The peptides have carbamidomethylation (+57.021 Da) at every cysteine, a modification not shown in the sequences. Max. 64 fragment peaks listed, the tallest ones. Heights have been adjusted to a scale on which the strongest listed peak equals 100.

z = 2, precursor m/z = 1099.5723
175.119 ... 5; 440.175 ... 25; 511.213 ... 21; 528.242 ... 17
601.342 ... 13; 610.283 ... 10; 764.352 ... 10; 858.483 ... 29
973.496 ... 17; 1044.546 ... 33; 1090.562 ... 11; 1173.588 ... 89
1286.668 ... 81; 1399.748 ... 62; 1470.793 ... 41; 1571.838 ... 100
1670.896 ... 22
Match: QVNDAVTALIEADSGLAQQVR
Assignment confidence: 99%
Modified residues: none
Chemical formula: C92H156N28O34
Theoretical neutral mass: 2197.1339 Da
Mass error: -1.7 ppm
Matched intensity: 95%
Backbone bonds with an ion: 10 of 20
Peak identities: 175.119 (y(1)), 440.175 (b(4)-NH3), 511.213 (b(5)-NH3), 528.242 (b(5)), 601.342 (y(5)), 610.283 (b(6)-NH3), 858.483 (y(8)), 1044.546 (y(10)), 1090.562 (parent-H2O++), 1173.588 (y(11)), 1286.668 (y(12)), 1399.748 (y(13)), 1470.793 (y(14)), 1571.838 (y(15)), 1670.896 (y(16))

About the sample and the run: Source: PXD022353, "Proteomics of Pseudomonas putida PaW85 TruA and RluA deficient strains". Material from Pseudomonas putida KT2440 was analysed. Recorded for this sample: strain: PaW85 (KT2440 isogenic); material: whole cells; genotype: rluA deletion; medium: M9 glucose + casamino acids; time: mid-log phase. The digestion used trypsin. Instrument used: LTQ Orbitrap XL.